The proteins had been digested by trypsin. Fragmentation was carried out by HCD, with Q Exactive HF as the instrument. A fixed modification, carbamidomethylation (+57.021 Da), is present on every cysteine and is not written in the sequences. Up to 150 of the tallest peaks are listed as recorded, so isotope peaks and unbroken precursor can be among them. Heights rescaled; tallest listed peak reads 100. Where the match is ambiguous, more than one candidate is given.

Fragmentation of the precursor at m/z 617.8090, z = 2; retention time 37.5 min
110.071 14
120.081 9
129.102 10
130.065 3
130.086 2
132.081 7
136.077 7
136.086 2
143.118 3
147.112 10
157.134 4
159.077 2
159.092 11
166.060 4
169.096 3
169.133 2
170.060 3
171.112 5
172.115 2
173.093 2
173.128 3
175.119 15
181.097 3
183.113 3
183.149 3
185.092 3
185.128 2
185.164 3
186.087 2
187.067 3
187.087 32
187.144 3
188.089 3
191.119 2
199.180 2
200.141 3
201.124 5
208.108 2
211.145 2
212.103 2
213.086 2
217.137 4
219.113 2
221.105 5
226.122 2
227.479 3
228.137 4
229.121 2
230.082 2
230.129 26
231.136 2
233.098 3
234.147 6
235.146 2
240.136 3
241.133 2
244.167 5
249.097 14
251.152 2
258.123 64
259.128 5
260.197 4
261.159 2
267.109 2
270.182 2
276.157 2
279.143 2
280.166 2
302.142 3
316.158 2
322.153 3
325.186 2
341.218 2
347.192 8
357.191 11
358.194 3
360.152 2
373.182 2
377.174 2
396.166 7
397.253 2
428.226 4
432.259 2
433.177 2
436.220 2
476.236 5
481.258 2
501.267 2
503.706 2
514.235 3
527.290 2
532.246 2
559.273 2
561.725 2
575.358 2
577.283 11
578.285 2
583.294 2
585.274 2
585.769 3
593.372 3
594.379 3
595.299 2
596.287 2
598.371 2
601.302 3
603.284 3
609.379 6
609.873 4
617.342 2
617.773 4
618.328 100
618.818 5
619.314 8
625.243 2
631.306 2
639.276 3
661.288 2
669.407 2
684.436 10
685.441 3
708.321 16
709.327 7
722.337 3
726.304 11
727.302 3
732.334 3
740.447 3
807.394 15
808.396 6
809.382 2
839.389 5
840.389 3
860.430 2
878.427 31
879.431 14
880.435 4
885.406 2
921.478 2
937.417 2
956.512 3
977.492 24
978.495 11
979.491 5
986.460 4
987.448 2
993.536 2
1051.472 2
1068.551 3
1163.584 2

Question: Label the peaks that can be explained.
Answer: 147.112 y1+ +K, 276.157 y2+ +E, 347.192 y3+ +A, 476.236 y4+ +E, 577.283 y5+ +T, 708.321 y6+ +M, 807.394 y7+ +V, 878.427 y8+ +A, 977.492 y9+ +V, 1163.584 y10+ +W, 258.123 b2+ +AW, 357.191 b3+ +V, 428.226 b4+ +A, 527.290 b5+ +V, 129.102 y1-H2O+, 130.086 y1-NH3+, 559.273 y5-H2O+, 860.430 y8-H2O+, 230.129 a2+, 143.118 internal VA-CO, 171.112 internal VA, 270.182 internal VAV, 433.177 internal MTEA, 159.092 W immonium, 259.128 b2+ iso1, 358.194 b3+ iso1, 578.285 y5+ iso1, 709.327 y6+ iso1, 808.396 y7+ iso1, 879.431 y8+ iso1, 880.435 y8+ iso2, 978.495 y9+ iso1, 979.491 y9+ iso2

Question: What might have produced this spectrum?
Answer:
#1 AWVAVMTEAEK - 99%

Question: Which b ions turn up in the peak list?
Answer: b2, b3, b4 and b5.

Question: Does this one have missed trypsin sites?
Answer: No missed sites.